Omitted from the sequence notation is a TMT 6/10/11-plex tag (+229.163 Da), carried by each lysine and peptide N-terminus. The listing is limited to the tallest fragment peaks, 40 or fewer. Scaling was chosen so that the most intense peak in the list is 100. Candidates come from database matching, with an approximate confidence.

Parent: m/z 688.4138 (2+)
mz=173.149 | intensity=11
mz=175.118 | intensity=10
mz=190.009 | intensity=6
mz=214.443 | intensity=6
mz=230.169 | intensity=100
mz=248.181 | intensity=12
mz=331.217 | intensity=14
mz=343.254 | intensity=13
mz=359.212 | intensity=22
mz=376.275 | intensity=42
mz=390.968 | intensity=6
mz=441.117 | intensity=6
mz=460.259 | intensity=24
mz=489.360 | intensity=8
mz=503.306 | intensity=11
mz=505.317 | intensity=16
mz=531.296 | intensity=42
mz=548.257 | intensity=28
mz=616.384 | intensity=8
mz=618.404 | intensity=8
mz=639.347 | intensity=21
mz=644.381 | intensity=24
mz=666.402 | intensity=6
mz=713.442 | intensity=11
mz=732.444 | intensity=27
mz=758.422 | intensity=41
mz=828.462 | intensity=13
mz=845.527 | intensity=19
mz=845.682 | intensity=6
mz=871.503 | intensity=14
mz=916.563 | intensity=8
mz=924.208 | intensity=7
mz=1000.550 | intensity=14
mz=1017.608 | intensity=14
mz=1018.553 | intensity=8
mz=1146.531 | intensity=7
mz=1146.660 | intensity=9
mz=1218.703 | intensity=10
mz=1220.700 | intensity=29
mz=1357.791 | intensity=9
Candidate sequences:
1. ETAINIEK	99%
PTMs: only the fixed ones
Chemical formula: C55[13C]8H108N12[15N]2O19
Mass error: +0.5 ppm
Matched intensity: 65%
Bonds covered: 7 of 7
Measured neutral mass: 1374.813 Da
Labelled peaks:
m/z 376.28: y1
m/z 505.32: y2
m/z 618.40: y3
m/z 732.44: y4
m/z 845.53: y5
m/z 916.56: y6
m/z 1017.61: y7
m/z 359.21: b1
m/z 460.26: b2
m/z 531.30: b3
m/z 644.38: b4
m/z 758.42: b5
m/z 871.50: b6
m/z 1000.55: b7
m/z 331.22: a1
m/z 503.31: a3
m/z 616.38: a4
m/z 230.17: tag ion

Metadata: The sample originates from Canis lupus familiaris. Sample conditions: strain: MDCK-II. The proteins underwent trypsin digestion. Instrument of acquisition: Orbitrap Fusion Lumos.